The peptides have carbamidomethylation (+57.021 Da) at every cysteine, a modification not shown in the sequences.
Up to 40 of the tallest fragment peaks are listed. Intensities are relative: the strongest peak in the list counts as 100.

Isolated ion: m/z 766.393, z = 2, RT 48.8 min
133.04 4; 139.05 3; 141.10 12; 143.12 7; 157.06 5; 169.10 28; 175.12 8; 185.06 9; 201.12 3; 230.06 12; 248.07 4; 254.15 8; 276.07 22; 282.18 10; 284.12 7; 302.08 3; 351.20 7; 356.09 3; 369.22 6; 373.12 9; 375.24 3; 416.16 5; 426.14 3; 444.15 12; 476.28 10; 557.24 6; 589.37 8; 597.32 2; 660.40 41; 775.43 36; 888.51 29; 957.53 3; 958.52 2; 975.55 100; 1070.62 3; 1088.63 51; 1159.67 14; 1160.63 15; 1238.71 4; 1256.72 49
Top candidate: CDPALSLDAITSLR
Confidence: 99%
Monoisotopic mass: 1530.7712 Da
Matched intensity: 87%
Cleavages seen: 11 of 13
Organism: Mus musculus
Measured neutral mass: 1530.771 Da
Fragment matches: 133.04 -> a1+, 141.10 -> int. PA-CO, 169.10 -> int. PA, 175.12 -> y1+, 201.12 -> int. LS, 248.07 -> a2+, 276.07 -> b2+, 282.18 -> int. PAL, 284.12 -> int. DPA, 369.22 -> int. PALS, 373.12 -> b3+, 375.24 -> y3+, 416.16 -> a4+, 426.14 -> b4-H2O+, 444.15 -> b4+, 476.28 -> y4+, 557.24 -> b5+, 589.37 -> y5+, 597.32 -> int. PALSLD, 660.40 -> y6+, 775.43 -> y7+, 888.51 -> y8+, 957.53 -> y9-H2O+, 958.52 -> y9-NH3+, 975.55 -> y9+, 1070.62 -> y10-H2O+, 1088.63 -> y10+, 1159.67 -> y11+, 1238.71 -> y12-H2O+, 1256.72 -> y12+

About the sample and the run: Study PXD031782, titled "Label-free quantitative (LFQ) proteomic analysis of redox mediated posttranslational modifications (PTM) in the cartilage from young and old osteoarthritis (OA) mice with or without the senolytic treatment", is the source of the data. organism=Mus musculus. The study asks whether intra-articular senolytic treatment (UBX0101, a p53/MDM2 interaction inhibitor) changes oxidative post-translational modifications (advanced glycation and lipoxidation end products) and protein abundance in knee joint cartilage of young and aged mice with surgically induced osteoarthritis. Young (10 week) and aged (19 month) male mice received anterior cruciate ligament transection and then vehicle or UBX0101 injections, and cartilage proteins were analysed by label-free proteomics. Recorded for this sample: strain: C57BL/6; material: knee joint cartilage; health: osteoarthritis (anterior cruciate ligament transection). Proteolysis: trypsin. Mass spectrometer: Q Exactive HF.